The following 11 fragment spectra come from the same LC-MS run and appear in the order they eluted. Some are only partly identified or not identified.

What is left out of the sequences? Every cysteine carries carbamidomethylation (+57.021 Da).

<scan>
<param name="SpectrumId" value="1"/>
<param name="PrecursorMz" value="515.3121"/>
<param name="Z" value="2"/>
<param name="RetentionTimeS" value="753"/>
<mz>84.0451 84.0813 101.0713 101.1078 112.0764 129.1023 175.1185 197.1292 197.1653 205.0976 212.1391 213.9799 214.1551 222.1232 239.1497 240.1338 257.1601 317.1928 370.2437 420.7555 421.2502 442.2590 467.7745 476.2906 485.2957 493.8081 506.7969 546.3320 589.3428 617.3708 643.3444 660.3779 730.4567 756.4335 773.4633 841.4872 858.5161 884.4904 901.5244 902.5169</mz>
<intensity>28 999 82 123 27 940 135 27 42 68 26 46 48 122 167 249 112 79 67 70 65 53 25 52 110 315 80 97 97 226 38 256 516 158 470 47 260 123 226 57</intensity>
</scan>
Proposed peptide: KQLATK[+43.0058]AAR
Certainty: fairly high
Calculated mass: 1028.6091 Da
Intensity explained: 53%
Cleavages seen: 6 of 8
Annotation:
84.0451 → imm. Q-NH3
84.0813 → imm. K-NH3
101.0713 → imm. Q
101.1078 → a(1)
175.1185 → y(1)
212.1391 → b(4)-H2O^2
239.1497 → b(2)-H2O
240.1338 → b(2)-NH3
257.1601 → b(2)
317.1928 → y(3)
370.2437 → b(3)
442.2590 → y(8)-H2O^2
506.7969 → precursor-NH3^2
589.3428 → y(5)
643.3444 → y(6)-NH3
660.3779 → y(6)
756.4335 → y(7)-NH3
773.4633 → y(7)
884.4904 → y(8)-NH3
901.5244 → y(8)

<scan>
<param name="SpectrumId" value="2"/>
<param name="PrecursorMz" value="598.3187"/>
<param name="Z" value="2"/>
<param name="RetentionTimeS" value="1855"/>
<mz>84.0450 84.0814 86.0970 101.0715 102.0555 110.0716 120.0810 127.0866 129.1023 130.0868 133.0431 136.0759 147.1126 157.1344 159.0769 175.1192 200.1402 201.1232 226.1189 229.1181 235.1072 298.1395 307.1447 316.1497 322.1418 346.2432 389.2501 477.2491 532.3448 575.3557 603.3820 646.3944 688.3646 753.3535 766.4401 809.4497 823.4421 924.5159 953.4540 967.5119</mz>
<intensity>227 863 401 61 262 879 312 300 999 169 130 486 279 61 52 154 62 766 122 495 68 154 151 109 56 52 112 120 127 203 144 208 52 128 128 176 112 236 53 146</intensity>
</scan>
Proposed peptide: VESAYASVK[+43.0058]AK
Certainty: medium
Annotation:
84.0450 → imm. E-H2O
84.0814 → imm. K-NH3
102.0555 → imm. E
129.1023 → y(1)-H2O
130.0868 → y(1)-NH3
136.0759 → imm. Y
147.1126 → y(1)
200.1402 → y(2)-H2O
201.1232 → a(2)
229.1181 → b(2)
298.1395 → b(3)-H2O
316.1497 → b(3)
322.1418 → int. SAY
389.2501 → y(3)
575.3557 → y(5)
809.4497 → y(7)
967.5119 → y(9)

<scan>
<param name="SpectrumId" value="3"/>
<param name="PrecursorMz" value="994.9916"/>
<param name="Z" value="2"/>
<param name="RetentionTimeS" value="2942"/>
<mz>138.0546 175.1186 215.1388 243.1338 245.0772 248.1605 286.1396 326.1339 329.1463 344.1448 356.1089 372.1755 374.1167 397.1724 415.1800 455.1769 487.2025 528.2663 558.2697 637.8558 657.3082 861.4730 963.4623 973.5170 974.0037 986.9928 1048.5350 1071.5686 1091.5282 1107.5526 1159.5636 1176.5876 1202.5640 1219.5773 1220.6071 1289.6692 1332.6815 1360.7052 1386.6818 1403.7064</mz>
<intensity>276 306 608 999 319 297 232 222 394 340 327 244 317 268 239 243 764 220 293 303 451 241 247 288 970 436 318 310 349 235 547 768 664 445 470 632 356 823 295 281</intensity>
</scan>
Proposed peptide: LEEDVAIQDDSNQK[+43.0058]LTK
Certainty: fairly high
Calculated mass: 1987.9698 Da
Intensity explained: 47%
Cleavages seen: 9 of 16
From protein: Myosin motor domain-containing protein (DPMN_026642, A0A9D4RDQ0)
Annotation:
215.1388 → a(2)
243.1338 → b(2)
248.1605 → y(2)
286.1396 → int. DVA
326.1339 → int. EDV-H2O
344.1448 → int. EDV
356.1089 → int. EED-H2O
372.1755 → b(3)
374.1167 → int. EED
415.1800 → int. EDVA
487.2025 → b(4)
657.3082 → b(6)
861.4730 → y(7)
1091.5282 → y(9)
1202.5640 → y(10)-NH3
1219.5773 → y(10)
1332.6815 → y(11)
1386.6818 → y(12)-NH3
1403.7064 → y(12)

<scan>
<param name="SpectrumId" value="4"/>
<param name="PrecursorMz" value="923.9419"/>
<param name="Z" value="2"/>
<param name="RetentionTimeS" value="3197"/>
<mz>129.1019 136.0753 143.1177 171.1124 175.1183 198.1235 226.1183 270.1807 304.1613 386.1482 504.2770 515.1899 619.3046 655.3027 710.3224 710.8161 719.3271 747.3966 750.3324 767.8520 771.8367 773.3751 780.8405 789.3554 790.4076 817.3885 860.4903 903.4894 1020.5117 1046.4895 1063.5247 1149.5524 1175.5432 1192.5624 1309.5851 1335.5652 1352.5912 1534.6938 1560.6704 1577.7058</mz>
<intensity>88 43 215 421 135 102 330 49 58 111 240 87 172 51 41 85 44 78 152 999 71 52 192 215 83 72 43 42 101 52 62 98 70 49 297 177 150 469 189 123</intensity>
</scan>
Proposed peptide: unassigned

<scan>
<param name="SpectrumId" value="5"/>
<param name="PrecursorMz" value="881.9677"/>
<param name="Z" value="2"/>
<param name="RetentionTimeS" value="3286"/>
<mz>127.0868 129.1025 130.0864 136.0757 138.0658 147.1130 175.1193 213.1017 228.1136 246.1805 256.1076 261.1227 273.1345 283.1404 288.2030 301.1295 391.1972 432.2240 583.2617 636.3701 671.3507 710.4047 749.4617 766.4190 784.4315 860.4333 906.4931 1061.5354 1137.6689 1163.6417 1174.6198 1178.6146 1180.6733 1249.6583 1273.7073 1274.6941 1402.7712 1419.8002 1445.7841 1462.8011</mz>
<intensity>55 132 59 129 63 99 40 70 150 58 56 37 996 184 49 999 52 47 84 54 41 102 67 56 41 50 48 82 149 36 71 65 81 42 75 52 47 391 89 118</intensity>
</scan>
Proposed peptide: HYPGQPYK[+43.0058]INYLVK
Certainty: low
Annotation:
129.1025 → y(1)-H2O
130.0864 → y(1)-NH3
136.0757 → imm. Y
147.1130 → y(1)
246.1805 → y(2)
261.1227 → int. YP
273.1345 → a(2)
283.1404 → int. PGQ
301.1295 → b(2)
391.1972 → int. INY
432.2240 → int. PYK[+43.0058]
583.2617 → b(5)
636.3701 → y(5)
749.4617 → y(6)
1163.6417 → y(9)-NH3
1180.6733 → y(9)
1445.7841 → y(12)-NH3
1462.8011 → y(12)

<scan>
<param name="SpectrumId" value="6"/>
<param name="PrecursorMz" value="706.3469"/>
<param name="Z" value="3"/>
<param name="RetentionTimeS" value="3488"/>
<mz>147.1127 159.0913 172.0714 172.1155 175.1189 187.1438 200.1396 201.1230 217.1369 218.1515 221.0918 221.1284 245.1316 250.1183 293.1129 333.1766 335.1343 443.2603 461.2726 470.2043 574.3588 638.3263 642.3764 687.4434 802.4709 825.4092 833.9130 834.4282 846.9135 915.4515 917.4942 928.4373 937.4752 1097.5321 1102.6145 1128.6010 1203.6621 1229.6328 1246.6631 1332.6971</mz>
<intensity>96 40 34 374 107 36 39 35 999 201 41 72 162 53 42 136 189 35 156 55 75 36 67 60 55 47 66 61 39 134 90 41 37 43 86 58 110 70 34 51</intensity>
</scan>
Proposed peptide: none found

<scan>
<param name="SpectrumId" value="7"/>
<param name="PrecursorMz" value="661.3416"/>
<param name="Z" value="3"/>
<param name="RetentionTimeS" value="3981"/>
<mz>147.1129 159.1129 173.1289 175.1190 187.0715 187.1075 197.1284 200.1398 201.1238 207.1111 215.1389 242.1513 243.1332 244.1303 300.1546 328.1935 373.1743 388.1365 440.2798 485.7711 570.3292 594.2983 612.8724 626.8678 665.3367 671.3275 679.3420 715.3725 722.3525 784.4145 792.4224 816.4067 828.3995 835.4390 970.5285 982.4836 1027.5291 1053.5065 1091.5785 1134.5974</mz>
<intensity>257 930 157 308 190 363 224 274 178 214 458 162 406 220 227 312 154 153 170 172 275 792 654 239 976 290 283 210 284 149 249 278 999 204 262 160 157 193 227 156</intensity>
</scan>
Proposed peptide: IEEELGIQAK[+43.0058]YAGTNFR
Certainty: very low
Annotation:
175.1190 → y(1)
215.1389 → a(2)
243.1332 → b(2)
300.1546 → int. ELG
388.1365 → int. EEE
594.2983 → y(5)
665.3367 → y(6)
671.3275 → b(6)
784.4145 → b(7)
828.3995 → y(7)
982.4836 → y(8)-NH3
1053.5065 → y(9)-NH3

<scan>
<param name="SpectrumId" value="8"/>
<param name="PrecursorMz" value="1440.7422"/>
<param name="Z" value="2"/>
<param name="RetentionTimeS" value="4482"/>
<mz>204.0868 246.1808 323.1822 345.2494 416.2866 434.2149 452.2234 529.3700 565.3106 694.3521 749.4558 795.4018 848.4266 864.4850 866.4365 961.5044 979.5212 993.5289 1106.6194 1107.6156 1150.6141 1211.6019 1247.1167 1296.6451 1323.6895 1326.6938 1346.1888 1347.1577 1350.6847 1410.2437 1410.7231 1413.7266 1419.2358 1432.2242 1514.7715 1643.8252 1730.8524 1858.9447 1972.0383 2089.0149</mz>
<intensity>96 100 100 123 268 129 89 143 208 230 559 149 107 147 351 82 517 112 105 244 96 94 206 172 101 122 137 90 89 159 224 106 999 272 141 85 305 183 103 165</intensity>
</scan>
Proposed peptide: HGKEIETAIK[+43.0058]SETSGYLEDGYLAVVK
Certainty: fairly high
Calculated mass: 2879.4553 Da
Intensity explained: 60%
Cleavages seen: 20 of 25
From protein: Annexin (DPMN_098065, A0A9D4R6A9)
Annotation:
246.1808 → y(2)
323.1822 → b(3)
345.2494 → y(3)
416.2866 → y(4)
434.2149 → b(4)-H2O
452.2234 → b(4)
529.3700 → y(5)
565.3106 → b(5)
694.3521 → b(6)
749.4558 → y(7)
795.4018 → b(7)
848.4266 → b(8)-H2O
864.4850 → y(8)
866.4365 → b(8)
961.5044 → b(9)-H2O
979.5212 → b(9)
993.5289 → y(9)
1106.6194 → y(10)
1150.6141 → b(10)
1326.6938 → y(12)
1413.7266 → y(13)
1432.2242 → precursor-NH3^2
1514.7715 → y(14)
1643.8252 → y(15)
1730.8524 → y(16)

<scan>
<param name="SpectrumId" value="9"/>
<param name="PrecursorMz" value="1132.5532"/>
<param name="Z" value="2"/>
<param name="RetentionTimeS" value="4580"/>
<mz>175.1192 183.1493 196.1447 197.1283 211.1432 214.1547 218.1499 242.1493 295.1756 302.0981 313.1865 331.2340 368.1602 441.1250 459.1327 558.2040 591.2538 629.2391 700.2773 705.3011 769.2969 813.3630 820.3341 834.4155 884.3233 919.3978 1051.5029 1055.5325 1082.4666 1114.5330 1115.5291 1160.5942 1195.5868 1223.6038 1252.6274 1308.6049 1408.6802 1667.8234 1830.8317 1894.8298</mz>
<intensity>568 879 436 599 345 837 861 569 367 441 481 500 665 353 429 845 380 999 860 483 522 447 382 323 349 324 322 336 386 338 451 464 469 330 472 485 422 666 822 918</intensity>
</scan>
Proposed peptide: unknown

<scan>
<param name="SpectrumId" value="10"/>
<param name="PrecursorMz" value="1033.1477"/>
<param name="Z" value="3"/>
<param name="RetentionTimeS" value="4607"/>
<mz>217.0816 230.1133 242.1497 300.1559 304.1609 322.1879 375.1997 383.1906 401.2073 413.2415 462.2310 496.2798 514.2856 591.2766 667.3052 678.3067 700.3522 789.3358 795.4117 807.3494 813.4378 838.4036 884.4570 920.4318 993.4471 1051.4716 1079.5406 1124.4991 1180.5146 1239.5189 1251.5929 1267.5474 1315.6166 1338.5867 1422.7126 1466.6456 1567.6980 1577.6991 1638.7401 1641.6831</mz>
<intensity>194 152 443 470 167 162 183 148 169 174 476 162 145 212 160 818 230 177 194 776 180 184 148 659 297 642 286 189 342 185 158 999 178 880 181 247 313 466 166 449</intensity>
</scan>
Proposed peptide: VAELTADLAEENTTATQASEMLESESAER at M+1
Certainty: fairly high
Calculated mass: 3095.4088 Da
Intensity explained: 69%
Cleavages seen: 19 of 28
From protein: Myosin motor domain-containing protein (DPMN_000729, A0A9D4MHX9)
Annotation:
217.0816 → int. SE
230.1133 → int. TQ
300.1559 → b(3)
304.1609 → y(2)
375.1997 → y(3)
413.2415 → b(4)
462.2310 → y(4)
496.2798 → b(5)-H2O
514.2856 → b(5)
591.2766 → y(5)
678.3067 → y(6)
700.3522 → b(7)
789.3358 → y(7)-H2O
807.3494 → y(7)
813.4378 → b(8)
920.4318 → y(8)
1051.4716 → y(9)
1180.5146 → y(10)
1267.5474 → y(11)
1338.5867 → y(12)
1466.6456 → y(13)
1567.6980 → y(14)
1638.7401 → y(15)

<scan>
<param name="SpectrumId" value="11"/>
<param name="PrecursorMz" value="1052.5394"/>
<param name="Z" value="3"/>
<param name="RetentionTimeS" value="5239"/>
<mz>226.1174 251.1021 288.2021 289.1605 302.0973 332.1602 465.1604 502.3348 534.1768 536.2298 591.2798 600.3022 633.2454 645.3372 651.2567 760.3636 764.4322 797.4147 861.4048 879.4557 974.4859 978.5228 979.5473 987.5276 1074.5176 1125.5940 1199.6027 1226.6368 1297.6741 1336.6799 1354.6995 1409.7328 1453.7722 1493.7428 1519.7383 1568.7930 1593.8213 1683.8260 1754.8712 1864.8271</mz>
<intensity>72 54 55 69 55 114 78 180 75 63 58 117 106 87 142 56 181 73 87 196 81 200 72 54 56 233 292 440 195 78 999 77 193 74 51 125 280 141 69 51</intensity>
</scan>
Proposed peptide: VWADEFVNLTGETVPSPLPQLTDLQDNR at M+1
Certainty: fairly high
Calculated mass: 3153.5619 Da
Intensity explained: 23%
Cleavages seen: 9 of 27
From protein: CCHC-type domain-containing protein (DPMN_097485, A0A9D4R4S6)
Annotation:
289.1605 → y(2)
600.3022 → y(10)^2
645.3372 → y(5)
760.3636 → y(6)
797.4147 → y(14)^2
861.4048 → y(7)
974.4859 → y(8)
1074.5176 → b(9)
1199.6027 → y(10)
1409.7328 → y(12)
1519.7383 → y(27)-NH3^2
1593.8213 → y(14)

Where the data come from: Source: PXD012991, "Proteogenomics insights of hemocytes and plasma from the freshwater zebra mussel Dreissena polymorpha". The sample material stems from Dreissena polymorpha. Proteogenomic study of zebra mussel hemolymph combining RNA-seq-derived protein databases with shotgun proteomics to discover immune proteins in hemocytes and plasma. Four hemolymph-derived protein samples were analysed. Digest: trypsin. The instrument was Q Exactive.